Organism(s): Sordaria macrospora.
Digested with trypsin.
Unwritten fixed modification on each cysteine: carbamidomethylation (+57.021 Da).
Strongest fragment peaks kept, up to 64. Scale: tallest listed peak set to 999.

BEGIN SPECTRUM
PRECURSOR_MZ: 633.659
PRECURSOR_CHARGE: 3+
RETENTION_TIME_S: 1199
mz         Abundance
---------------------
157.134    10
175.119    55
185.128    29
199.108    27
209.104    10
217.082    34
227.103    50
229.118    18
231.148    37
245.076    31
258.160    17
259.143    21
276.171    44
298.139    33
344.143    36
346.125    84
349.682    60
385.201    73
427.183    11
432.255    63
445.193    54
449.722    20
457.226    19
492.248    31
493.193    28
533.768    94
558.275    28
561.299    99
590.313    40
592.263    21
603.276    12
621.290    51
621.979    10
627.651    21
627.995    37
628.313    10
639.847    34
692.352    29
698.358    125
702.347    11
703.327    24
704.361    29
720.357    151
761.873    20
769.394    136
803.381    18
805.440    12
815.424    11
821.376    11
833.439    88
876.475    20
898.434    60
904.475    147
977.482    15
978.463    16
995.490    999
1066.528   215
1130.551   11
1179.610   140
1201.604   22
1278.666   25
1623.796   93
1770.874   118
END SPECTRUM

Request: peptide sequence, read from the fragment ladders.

Neutral precursor mass: 1897.955 Da, from m/z 633.659 at charge 3+.

y-ion ladder, read starting at the C-terminus, from H2O plus a proton (19.018):
y1 175.119: +156.101 = R
y3 432.255: +257.136 = possibly A + W, or E + K, or R + T (order not shown)
y4 561.299: +129.044 = E
y5 698.358: +137.059 = H
y6 769.394: +71.036 = A
y7 898.434: +129.040 = E
y8 995.490: +97.056 = P
y9 1066.528: +71.038 = A
y10 1179.610: +113.082 = L/I
y11 1278.666: +99.056 = V
y(n) 1623.796: +345.130 = a stretch of undetermined residues
y(n) 1770.874: +147.078 = F
End of the y ladder to MH+: 128.09 = K

b ladder from the N-terminus, baseline proton = 1.007:
b2 276.171: +275.164 = possibly F + K (order not shown)
b4 492.248: +216.077 = possibly D + T, or E + S (order not shown)
b5 621.290: +129.042 = E
b6 720.357: +99.067 = V
b7 833.439: +113.082 = L/I
b8 904.475: +71.036 = A
b(n) 1201.604: +297.129 = a stretch of undetermined residues

Partial sequence: KF<gap 216.077>EVLAPEAHE<gap 257.136>R. Mass does not tell L from I, so L stands for either.

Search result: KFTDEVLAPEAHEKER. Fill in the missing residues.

216.077 Da is TD, whose residues add up to 216.075.
257.136 Da is KE, whose residues add up to 257.138.
Its calculated mass is 1897.953 Da, and the precursor gives 1897.955.

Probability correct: 0.99
Peak annotations: 995.490 -> y8+ | 1066.528 -> y9+ | 720.357 -> b6+ | 904.475 -> b8+ | 1179.610 -> y10+ | 769.394 -> y6+ | 698.358 -> y5+ | 1770.874 -> y15+ | 561.299 -> y4+ | 533.768 -> y9++ | 1623.796 -> y14+ | 833.439 -> b7+ | 346.125 -> internal TDE | 385.201 -> y6++ | 432.255 -> y3+ | 898.434 -> y7+ | 349.682 -> y5++ | 175.119 -> y1+ | 445.193 -> internal TDEV | 621.290 -> b5+ | 227.103 -> internal PE | 276.171 -> b2+ | 590.313 -> y10++ | 344.143 -> internal DEV | 639.847 -> y11++ | 217.082 -> internal TD | 298.139 -> internal APE | 492.248 -> b4+ | 245.076 -> internal DE | 185.128 -> internal LA | 704.361 -> y12++ | 493.193 -> internal FTDE | 199.108 -> internal PE-CO | 1278.666 -> y11+ | 703.327 -> b6-NH3+ | 1201.604 -> b11+ | 627.651 -> precursor-H2O+++ | 259.143 -> b2-NH3+ | 761.873 -> y13++ | 449.722 -> y7++ | 457.226 -> internal DEVL | 229.118 -> internal EV | 258.160 -> b2-H2O+ | 978.463 -> y8-NH3+ | 977.482 -> y8-H2O+ | 603.276 -> b5-H2O+ | 805.440 -> a7+ | 702.347 -> b6-H2O+ | 815.424 -> b7-H2O+ | 209.104 -> internal AH | 157.134 -> internal LA-CO